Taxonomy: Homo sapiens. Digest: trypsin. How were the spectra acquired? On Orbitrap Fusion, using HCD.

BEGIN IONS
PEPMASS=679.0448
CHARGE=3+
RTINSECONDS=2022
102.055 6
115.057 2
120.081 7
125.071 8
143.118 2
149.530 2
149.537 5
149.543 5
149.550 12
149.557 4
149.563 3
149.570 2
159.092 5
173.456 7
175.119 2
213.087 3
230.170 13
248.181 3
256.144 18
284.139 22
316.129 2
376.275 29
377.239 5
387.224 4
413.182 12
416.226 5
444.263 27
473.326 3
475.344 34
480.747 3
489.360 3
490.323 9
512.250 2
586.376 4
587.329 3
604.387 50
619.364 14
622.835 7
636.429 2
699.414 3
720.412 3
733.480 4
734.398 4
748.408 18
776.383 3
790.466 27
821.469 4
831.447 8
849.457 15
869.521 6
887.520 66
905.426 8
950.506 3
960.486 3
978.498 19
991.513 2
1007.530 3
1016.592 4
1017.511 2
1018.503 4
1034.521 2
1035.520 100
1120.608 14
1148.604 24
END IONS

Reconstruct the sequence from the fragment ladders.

From precursor m/z 679.0448 and charge 3+, the neutral mass comes to 2034.113 Da.

y ions: C-terminus first, starting mass water plus a proton (19.018):
y1 376.275: +357.257 = K(+229.16)
y2 475.344: +99.069 = V
y3 604.387: +129.043 = E
y4 790.466: +186.079 = W
y5 887.520: +97.054 = P
From the end of the y ladder to the whole peptide (MH+): 1147.60 = a gap, not read here

Start at 1.007 (a proton) and follow the b series from the N-terminus:
b1 377.239: +376.232 = F with the terminal +229.16
b2 490.323: +113.084 = L/I
b3 619.364: +129.041 = E
b4 748.408: +129.044 = E
b5 849.457: +101.049 = T
b6 978.498: +129.041 = E
b7 1035.520: +57.022 = G
b8 1148.604: +113.084 = L/I

Answer: the peptide is [TMT6plex]-FLEETEGIPWEVK[TMT6plex], with calculated mass 2034.108 Da. The steps do not tell L from I, so the letters chosen there are not shown by the ladders.

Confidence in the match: 0.99
Fragment annotation: {"376.275": "y_1", "475.344": "y_2", "604.387": "y_3", "790.466": "y_4", "887.520": "y_5", "444.263": "y_5^2+", "377.239": "b_1", "490.323": "b_2", "619.364": "b_3", "748.408": "b_4", "849.457": "b_5", "978.498": "b_6", "1035.520": "b_7", "1148.604": "b_8", "586.376": "y_3-H2O", "387.224": "y_4-NH3^2+", "831.447": "b_5-H2O", "960.486": "b_6-H2O", "1017.511": "b_7-H2O", "720.412": "a_4", "950.506": "a_6", "1007.530": "a_7", "1120.608": "a_8", "256.144": "int. PW-CO", "284.139": "int. PW", "316.129": "int. WE", "413.182": "int. PWE", "512.250": "int. PWEV", "102.055": "imm. E", "120.081": "imm. F", "159.092": "imm. W", "230.170": "whole tag"}